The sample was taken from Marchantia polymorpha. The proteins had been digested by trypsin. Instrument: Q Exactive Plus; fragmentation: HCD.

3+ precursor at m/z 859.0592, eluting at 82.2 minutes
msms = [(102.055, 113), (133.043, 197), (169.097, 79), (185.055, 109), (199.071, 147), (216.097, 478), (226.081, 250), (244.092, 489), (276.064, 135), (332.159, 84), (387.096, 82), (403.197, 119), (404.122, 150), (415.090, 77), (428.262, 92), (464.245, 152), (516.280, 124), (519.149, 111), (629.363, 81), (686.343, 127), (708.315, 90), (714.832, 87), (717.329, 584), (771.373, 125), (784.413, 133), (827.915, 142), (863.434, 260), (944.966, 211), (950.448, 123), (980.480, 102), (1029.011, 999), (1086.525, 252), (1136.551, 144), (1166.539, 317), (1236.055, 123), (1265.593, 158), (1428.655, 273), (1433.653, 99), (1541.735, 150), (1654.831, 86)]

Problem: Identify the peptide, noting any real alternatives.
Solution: NEC(cam)DPAYALLYESVNKEDSTTR
P(correct): 0.99

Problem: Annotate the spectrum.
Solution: imm. E = 102.055; imm. C(cam) = 133.043; PA internal = 169.097; a2 = 216.097; b2-H2O = 226.081; b2 = 244.092; C(cam)D internal = 276.064; PAY internal = 332.159; b3-NH3 = 387.096; PAYA internal = 403.197; b3 = 404.122; y4 = 464.245; PAYAL internal = 516.280; b4 = 519.149; PAYALL internal = 629.363; y6 = 708.315; y12(2+) = 714.832; y13(2+) = 771.373; y14(2+) = 827.915; y15(2+) = 863.434; y16(2+) = 944.966; y8 = 950.448; y17(2+) = 980.480; y18(2+) = 1029.011; y19(2+) = 1086.525; y10 = 1136.551; y20(2+) = 1166.539; y11 = 1265.593; y12 = 1428.655; y13 = 1541.735; y14 = 1654.831